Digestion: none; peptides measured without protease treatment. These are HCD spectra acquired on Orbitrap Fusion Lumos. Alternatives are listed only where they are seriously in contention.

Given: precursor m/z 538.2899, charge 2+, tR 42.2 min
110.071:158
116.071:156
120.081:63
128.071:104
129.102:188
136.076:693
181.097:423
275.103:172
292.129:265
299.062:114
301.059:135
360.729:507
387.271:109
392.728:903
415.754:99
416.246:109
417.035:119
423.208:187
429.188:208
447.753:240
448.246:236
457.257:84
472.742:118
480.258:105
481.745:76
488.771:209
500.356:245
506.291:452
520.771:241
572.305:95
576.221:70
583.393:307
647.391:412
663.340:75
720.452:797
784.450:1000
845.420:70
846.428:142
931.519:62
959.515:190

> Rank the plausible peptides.
1) YQHM[Oxidation]LRVI [almost certain, 99%]

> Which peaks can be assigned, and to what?
110.071 -> H immonium | 136.076 -> Y immonium | 275.103 -> b2-NH3 | 292.129 -> b2 | 360.729 -> y6-CH4SO++ | 387.271 -> y3 | 392.728 -> y6++ | 423.208 -> b6++ | 429.188 -> b3 | 448.246 -> y7-NH3++ | 472.742 -> b7++ | 500.356 -> y4 | 506.291 -> parent-CH4SO++ | 576.221 -> b4 | 583.393 -> y5-CH4SO | 647.391 -> y5 | 720.452 -> y6-CH4SO | 784.450 -> y6